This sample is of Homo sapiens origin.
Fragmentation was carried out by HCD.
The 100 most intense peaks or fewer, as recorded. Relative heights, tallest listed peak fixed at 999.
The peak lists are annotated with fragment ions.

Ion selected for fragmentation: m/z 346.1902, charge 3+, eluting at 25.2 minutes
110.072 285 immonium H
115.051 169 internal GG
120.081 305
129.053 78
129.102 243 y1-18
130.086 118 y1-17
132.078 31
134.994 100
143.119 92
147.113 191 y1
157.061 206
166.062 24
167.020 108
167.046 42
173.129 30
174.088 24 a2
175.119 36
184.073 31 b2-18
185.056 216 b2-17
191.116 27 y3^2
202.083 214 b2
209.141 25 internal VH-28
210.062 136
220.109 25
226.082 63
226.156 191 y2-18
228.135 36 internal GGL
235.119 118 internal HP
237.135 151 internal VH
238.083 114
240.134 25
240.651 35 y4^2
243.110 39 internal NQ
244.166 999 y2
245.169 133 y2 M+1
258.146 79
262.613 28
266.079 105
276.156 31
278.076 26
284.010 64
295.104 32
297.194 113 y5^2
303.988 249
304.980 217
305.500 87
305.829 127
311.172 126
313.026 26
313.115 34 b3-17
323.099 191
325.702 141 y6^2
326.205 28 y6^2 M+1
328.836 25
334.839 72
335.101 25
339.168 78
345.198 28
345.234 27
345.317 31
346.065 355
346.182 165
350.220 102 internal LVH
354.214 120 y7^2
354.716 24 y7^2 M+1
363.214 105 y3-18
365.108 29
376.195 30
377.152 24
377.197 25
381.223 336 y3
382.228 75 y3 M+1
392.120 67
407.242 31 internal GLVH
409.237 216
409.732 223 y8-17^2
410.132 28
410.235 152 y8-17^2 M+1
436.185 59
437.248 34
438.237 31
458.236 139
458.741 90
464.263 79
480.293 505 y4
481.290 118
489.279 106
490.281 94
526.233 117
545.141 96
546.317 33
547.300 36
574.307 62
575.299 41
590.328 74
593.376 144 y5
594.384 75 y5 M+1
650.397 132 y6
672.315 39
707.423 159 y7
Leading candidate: SNQGGLVHPK, probability 99%
Mods: none | Calculated monoisotopic mass: 1035.5461 Da | Source protein: Eukaryotic translation initiation factor 6 (EIF6, P56537) | Position in protein: 155-164 | Neutral mass: 1035.549 Da | Order not shown by the fragments: S1-N2